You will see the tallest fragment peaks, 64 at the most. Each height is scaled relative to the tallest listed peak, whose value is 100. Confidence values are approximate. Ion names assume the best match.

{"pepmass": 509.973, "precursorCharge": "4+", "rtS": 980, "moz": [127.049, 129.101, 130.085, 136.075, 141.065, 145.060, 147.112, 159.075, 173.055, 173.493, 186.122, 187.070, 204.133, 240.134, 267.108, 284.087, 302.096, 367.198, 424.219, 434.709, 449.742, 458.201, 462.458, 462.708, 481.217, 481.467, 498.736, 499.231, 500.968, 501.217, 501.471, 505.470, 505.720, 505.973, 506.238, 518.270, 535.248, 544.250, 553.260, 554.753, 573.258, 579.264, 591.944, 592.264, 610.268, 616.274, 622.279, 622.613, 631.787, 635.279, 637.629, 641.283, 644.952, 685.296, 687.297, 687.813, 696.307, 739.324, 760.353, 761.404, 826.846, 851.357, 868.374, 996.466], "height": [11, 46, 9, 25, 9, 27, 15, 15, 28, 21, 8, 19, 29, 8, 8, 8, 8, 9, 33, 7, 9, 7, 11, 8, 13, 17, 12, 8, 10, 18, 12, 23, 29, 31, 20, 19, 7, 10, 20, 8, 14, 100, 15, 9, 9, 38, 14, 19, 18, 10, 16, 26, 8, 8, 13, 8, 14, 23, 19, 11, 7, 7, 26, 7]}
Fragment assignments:
129.101,y1-H2O
130.085,y1-NH3
136.075,Y immonium
145.060,a2
147.112,y1
159.075,internal GE-CO
173.055,b2
186.122,y2-H2O
187.070,internal GE
204.133,y2
267.108,internal EH
284.087,b3-H2O
302.096,b3
367.198,y3
424.219,y4
481.217,y17++++
481.467,y17++++ M+1
498.736,y9++
505.470,precursor-H2O++++
505.720,precursor-NH3++++
505.973,precursor-NH3++++ M+1
535.248,y5-H2O
553.260,y5
579.264,y15+++
622.279,y16+++
622.613,y16+++ M+1
631.787,y11++
641.283,y17+++
687.297,y12-H2O++
696.307,y12++
739.324,y7
760.353,y13++
826.846,b15-H2O++
868.374,y8
996.466,y9
Shortlist:
* DGESEKEHEKEGEEGYGK: confident, 99%
Modified residues: none
Formula: C83H125N23O37
Calculated mass: 2035.8607 Da
Matched intensity: 67%
Bond coverage: 14 of 17
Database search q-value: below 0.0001
Protein: Zinc finger E-box-binding homeobox 2 (Zeb2, Q9R0G7)
Residues: 1133-1150
Organism: Mus musculus
Precursor neutral mass: 2035.863 Da
Order taken from the database: S4-E5, H8-E9, G12-E13

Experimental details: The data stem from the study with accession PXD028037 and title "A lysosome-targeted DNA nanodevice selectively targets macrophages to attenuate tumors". Sample source (organism): Mus musculus. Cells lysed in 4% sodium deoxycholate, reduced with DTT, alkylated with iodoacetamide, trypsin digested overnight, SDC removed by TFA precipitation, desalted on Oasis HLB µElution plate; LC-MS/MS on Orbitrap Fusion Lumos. Enzyme: trypsin. Precursors were fragmented using HCD; instrument: Orbitrap Fusion Lumos.